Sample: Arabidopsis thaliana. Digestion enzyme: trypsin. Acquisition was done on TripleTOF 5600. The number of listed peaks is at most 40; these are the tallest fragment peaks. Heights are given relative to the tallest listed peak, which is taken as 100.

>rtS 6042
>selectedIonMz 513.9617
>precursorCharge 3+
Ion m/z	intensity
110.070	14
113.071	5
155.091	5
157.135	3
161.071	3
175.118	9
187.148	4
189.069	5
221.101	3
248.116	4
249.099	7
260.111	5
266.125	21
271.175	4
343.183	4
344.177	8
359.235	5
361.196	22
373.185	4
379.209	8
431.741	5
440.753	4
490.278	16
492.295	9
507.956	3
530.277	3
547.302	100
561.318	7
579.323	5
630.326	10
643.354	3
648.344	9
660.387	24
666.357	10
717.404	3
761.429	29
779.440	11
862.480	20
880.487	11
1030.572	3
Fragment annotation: y5 547.30, y7 761.43, y6 660.39, b3-H2O 361.20, b2 266.13, b8-H2O 862.48, y4 490.28, imm H 110.07, b8 880.49, b7 779.44, b6 666.36, b6-H2O 648.34, b4 492.30, y1 175.12, b3 379.21, b2-NH3 249.10, b5-H2O 561.32, int. GM 189.07, y3 359.24, b8-H2O++ 431.74, b5 579.32, y2-NH3 271.18, b2-H2O 248.12, b8++ 440.75, y10-H2O 1030.57, prec-H2O+++ 507.96, y5-NH3 530.28, y6-NH3 643.35
Best hit: HQLISSLTLGMALR, 99%
Mods: none | Elemental formula: C67H118N20O19S | Calculated mass: 1538.8603 Da | Precursor mass error: +1.9 ppm | Bonds covered: 11 of 13 | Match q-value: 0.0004